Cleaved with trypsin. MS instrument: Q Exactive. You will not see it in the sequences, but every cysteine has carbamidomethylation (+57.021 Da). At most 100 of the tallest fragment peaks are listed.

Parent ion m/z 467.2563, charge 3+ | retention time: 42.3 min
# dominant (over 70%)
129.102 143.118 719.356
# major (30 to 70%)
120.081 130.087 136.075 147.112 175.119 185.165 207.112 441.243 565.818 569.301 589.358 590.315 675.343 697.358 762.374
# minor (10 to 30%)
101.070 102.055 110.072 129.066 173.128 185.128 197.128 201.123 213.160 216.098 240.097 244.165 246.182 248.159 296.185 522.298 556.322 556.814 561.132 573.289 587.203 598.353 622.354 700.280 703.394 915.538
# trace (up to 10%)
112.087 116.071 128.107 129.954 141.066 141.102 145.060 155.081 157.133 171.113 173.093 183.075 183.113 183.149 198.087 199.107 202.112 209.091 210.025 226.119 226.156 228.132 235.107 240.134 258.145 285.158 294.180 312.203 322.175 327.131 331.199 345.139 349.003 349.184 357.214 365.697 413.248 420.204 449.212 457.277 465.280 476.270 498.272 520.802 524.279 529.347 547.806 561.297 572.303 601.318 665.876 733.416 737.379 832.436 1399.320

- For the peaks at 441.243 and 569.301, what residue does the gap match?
  The gap equals 128.058 and corresponds to glutamine (Q), which has a residue mass of 128.059.

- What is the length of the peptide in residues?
  Residues: 11.

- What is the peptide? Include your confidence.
  [+42.0106]-RIEQQINTEVK, 85%; something else, 15%

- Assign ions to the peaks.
  101.070 = Imm-Q | 102.055 = Imm-E | 112.087 = Imm-R-NH3 | 129.102 = y(1)-H2O+ | 130.087 = y(1)-NH3+ | 147.112 = y(1)+ | 246.182 = y(2)+ | 285.158 = b(4)++ | 312.203 = b(2)+ | 327.131 = int. NTE-H2O | 345.139 = int. NTE | 349.184 = b(5)++ | 357.214 = y(3)-H2O+ | 413.248 = a(3)+ | 441.243 = b(3)+ | 476.270 = y(4)+ | 569.301 = b(4)+ | 572.303 = y(5)-H2O+ | 573.289 = y(5)-NH3+ | 590.315 = y(5)+ | 601.318 = y(10)++ | 697.358 = b(5)+ | 703.394 = y(6)+

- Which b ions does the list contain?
  b2, b3, b4 and b5.

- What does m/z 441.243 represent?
  The signal at m/z 441.243 corresponds to b(3)+, namely the first 3 residues (RIE), charge 1+.

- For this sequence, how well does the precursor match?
  We calculate m/z 467.2562, so the error is +0.3 ppm.

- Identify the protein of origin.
  AT20528p (CG3213, A9UN17), residues 469 to 479; number of other genes with the same peptide: 1.